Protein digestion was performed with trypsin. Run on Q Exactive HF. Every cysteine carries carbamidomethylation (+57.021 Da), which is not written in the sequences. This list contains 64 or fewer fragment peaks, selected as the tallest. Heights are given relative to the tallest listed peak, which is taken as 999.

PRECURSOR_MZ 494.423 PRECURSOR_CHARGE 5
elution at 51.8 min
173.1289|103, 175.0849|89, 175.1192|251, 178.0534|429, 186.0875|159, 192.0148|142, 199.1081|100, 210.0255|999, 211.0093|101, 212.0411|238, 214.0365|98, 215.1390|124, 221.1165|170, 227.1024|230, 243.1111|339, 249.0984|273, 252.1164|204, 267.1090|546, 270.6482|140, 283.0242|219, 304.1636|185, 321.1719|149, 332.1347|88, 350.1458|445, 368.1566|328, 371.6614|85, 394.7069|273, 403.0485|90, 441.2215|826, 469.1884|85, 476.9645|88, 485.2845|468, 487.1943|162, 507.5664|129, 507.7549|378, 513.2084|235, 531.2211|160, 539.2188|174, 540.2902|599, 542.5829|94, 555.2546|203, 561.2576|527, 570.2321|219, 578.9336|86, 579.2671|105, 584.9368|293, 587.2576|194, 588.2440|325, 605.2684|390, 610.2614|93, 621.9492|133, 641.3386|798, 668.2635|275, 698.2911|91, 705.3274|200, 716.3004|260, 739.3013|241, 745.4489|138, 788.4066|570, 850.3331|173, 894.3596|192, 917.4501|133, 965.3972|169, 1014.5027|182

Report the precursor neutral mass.
That works out to 2467.079 Da: (m/z − 1.00728) × 5.

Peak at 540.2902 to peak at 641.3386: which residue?
Delta = 101.0484; match: threonine (T) (residue mass 101.0477).

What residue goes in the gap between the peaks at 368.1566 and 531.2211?
That is a gap of 163.0645, so it matches tyrosine (Y) (residue mass 163.0633).

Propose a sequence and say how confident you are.
EHTYGQAGSQHEEPEFTVHER
Match probability: 0.99
Competing matches: n/a

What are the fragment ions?
175.1192 is y1; 186.0875 is int(GQ); 199.1081 is int(EP-CO); 221.1165 is y3++; 227.1024 is int(EP); 249.0984 is b2-H2O; 267.1090 is b2; 270.6482 is y4++; 304.1636 is y2; 321.1719 is y5++; 350.1458 is b3-H2O; 368.1566 is b3; 394.7069 is y6++; 441.2215 is y3; 507.7549 is y8++; 513.2084 is b4-H2O; 531.2211 is b4; 540.2902 is y4; 561.2576 is y14+++; 570.2321 is b5-H2O; 584.9368 is y15+++; 588.2440 is b5; 641.3386 is y5; 698.2911 is b6-H2O; 705.3274 is y11++; 716.3004 is b6; 788.4066 is y6; 917.4501 is y7; 1014.5027 is y8

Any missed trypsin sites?
Count: 0.

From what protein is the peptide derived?
Filaggrin-2 (FLG2, Q5D862), residues 1596 to 1616.

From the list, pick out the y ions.
y1, y2, y3, y4, y5, y6, y7, y8, y11, y14 and y15.

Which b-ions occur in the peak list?
b2, b3, b4, b5 and b6.